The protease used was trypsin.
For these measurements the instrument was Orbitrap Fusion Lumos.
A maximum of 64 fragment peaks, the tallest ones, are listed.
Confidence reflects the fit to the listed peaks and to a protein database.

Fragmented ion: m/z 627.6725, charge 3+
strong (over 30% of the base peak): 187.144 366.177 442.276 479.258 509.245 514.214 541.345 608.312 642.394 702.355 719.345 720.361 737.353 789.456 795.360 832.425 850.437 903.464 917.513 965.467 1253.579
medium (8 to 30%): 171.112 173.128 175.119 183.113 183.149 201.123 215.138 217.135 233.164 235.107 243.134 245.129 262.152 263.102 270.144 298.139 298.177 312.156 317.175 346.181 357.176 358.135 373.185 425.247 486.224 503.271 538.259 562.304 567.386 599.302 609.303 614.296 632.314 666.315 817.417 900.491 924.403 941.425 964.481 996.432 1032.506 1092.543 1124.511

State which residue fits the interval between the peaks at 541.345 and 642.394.
Spacing 101.049 -> threonine (T), residue mass 101.048.

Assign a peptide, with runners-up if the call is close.
- DIHIPGSPFQFTVGPLR (confident, 99%)

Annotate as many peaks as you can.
{"y1": 175.119, "a2": 201.123, "b6^2": 317.175, "b3": 366.177, "internal PFQ": 373.185, "y4-NH3": 425.247, "y4": 442.276, "b4": 479.258, "b10-NH3^2": 538.259, "y5": 541.345, "y6": 642.394, "b7-H2O": 702.355, "b7": 720.361, "y7": 789.456, "b8": 817.417, "y8-NH3": 900.491, "y8": 917.513, "b9": 964.481, "b10": 1092.543}
Likely co-fragmented peptide: LGIMFINQDLEVYNGR (3+, m/z 627.99): b2 171.112, y3 346.181, y4 509.245, b5 562.304, y5 608.312, y6 737.353, y7 850.437, y8 965.467